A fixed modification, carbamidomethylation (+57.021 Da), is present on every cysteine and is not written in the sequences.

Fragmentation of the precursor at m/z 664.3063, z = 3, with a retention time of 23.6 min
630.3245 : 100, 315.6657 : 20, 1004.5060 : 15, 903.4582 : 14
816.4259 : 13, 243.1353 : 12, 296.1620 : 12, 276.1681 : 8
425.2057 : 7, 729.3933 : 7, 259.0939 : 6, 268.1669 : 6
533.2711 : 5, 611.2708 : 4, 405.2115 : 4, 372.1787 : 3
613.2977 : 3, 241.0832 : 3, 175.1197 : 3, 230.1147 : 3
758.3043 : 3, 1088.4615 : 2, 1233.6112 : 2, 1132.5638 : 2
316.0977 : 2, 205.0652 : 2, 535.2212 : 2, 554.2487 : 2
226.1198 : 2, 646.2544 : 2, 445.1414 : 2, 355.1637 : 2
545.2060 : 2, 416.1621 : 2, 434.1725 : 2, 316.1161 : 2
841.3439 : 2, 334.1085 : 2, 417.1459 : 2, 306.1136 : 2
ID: (pyro)-QALEEGM(ox)TQTSSVPQETR
Match confidence: very high, 99%
Runners-up: none in contention
Chemical formula: C80H131N23O34S | Error: +1.1 ppm | Matched intensity: 96% | Measured neutral mass: 1989.897 Da | Order not fixed by the main ion series: Q1-L3
Annotation:
630.3245 : 100 <y5>, 315.6657 : 20 <y5²⁺>, 1004.5060 : 15 <y9>, 903.4582 : 14 <y8>
816.4259 : 13 <y7>, 243.1353 : 12 <internal LE>, 296.1620 : 12 <b3>, 276.1681 : 8 <y2>
425.2057 : 7 <b4>, 729.3933 : 7 <y6>, 259.0939 : 6 <internal EE>, 268.1669 : 6 <a3>
533.2711 : 5 <y4>, 611.2708 : 4 <b6>, 405.2115 : 4 <y3>, 372.1787 : 3 <internal LEE>
613.2977 : 3 <y5-NH3>, 241.0832 : 3 <internal EE-H2O>, 175.1197 : 3 <y1>, 230.1147 : 3 <internal TQ>
758.3043 : 3 <b7>, 1088.4615 : 2 <b10>, 1233.6112 : 2 <y11>, 1132.5638 : 2 <y10>
316.0977 : 2 <internal EGM(ox)-H2O>, 205.0652 : 2 <internal GM(ox)>, 535.2212 : 2 <?>, 554.2487 : 2 <b5>
226.1198 : 2 <internal PQ>, 646.2544 : 2 <?>, 445.1414 : 2 <?>, 355.1637 : 2 <internal PQE>
545.2060 : 2 <?>, 416.1621 : 2 <?>, 434.1725 : 2 <internal GM(ox)TQ>, 316.1161 : 2 <internal EEG>
841.3439 : 2 <b8-H2O>, 334.1085 : 2 <internal EGM(ox)>, 417.1459 : 2 <?>, 306.1136 : 2 <internal GM(ox)T>

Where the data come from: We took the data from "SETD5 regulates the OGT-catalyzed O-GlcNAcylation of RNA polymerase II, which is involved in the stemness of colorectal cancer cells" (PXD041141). Origin (species): Homo sapiens. enzyme=trypsin. Fragmentation by HCD; spectra measured on Orbitrap Fusion Lumos.